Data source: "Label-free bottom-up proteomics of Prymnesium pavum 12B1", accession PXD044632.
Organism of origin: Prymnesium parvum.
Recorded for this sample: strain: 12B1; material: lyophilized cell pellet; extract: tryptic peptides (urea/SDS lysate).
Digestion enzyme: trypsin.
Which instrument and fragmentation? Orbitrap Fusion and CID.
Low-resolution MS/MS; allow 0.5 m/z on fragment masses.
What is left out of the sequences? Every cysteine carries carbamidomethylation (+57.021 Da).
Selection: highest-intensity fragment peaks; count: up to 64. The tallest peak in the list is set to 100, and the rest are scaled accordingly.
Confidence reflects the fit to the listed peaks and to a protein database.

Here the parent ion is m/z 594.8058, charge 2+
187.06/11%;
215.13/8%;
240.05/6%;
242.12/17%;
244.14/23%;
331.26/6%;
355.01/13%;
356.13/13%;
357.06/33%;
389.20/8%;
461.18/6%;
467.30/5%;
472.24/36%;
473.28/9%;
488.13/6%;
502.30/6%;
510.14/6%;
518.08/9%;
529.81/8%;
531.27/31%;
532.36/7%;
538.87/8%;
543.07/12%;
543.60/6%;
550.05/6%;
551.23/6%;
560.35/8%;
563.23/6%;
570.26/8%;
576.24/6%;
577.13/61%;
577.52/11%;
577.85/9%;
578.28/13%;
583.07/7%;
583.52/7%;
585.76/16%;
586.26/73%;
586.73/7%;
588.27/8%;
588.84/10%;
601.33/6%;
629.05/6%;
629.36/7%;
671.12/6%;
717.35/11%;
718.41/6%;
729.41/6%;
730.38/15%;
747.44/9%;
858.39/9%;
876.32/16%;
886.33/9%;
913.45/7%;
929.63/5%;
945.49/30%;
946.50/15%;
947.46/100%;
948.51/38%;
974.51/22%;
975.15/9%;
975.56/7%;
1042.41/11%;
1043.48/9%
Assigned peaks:
  947.46 y8
  948.51 y8 M+1
  242.12 b2
  876.32 y7
  585.76 precursor-H2O++
  1042.41 b9
  858.39 y7-H2O
  747.44 y6
  1043.48 b9 M+1
  518.08 y4
  389.20 y3
  913.45 b8
  729.41 y6-H2O
  671.12 b6
Possible sequences:
1. LKAENDELEK (confidence 0.99)
PTMs: none; Theoretical neutral mass: 1187.6034 Da; Mass error: -5.3 ppm; Matched intensity: 28%; Bond coverage: 7 of 9; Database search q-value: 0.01; From protein: Uncharacterized protein (AB1Y20_004048, A0AB34J6B8); Protein's organism: Prymnesium parvum; Order not fixed by the main ion series: L1-K2, N5-D6